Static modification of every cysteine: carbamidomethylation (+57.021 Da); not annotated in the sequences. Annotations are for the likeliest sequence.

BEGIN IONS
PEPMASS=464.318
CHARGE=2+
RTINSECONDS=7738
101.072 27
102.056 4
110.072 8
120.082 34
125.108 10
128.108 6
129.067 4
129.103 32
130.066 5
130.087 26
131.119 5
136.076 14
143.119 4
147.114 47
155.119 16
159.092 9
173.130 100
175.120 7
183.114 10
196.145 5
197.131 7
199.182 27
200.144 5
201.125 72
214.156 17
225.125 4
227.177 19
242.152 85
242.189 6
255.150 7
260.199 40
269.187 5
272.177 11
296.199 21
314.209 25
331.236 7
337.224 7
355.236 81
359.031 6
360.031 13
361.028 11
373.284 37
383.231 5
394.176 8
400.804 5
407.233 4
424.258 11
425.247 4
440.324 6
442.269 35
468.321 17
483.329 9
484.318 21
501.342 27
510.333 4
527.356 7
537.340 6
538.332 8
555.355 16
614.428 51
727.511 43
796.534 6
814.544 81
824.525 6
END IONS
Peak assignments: 147.114 [y_1], 260.199 [y_2], 373.284 [y_3], 501.342 [y_4], 614.428 [y_5], 727.511 [y_6], 814.544 [y_7], 201.125 [b_2], 314.209 [b_3], 555.355 [b_5], 129.103 [y_1-H2O], 130.087 [y_1-NH3], 242.189 [y_2-H2O], 483.329 [y_4-H2O], 484.318 [y_4-NH3], 796.534 [y_7-H2O], 183.114 [b_2-H2O], 296.199 [b_3-H2O], 537.340 [b_5-H2O], 538.332 [b_5-NH3], 173.130 [a_2], 527.356 [a_5], 199.182 [int LL-CO], 214.156 [int LQ-CO], 227.177 [int LL], 242.152 [int LQ], 355.236 [int LLQ], 442.269 [int SLLQ], 468.321 [int LLQI], 101.072 [immonium Q]
Best match: LSLLQILK
Match confidence: 0.99
Molecular formula: C44H82N10O11 | Monoisotopic mass: 926.6165 Da | Share of listed intensity explained: 79% | Bond coverage: 7 of 7 | Source protein: Nucleoporin NUP188 (NUP188, A0A1D8PEL3) | Residues the ladder does not order: none

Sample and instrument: The sample under study is from Candida albicans. The sample: material: isolated mitochondria; extract: FASP trypsin digest. Digestion: trypsin. Tandem mass spectra were obtained on LTQ Orbitrap Elite by means of HCD fragmentation.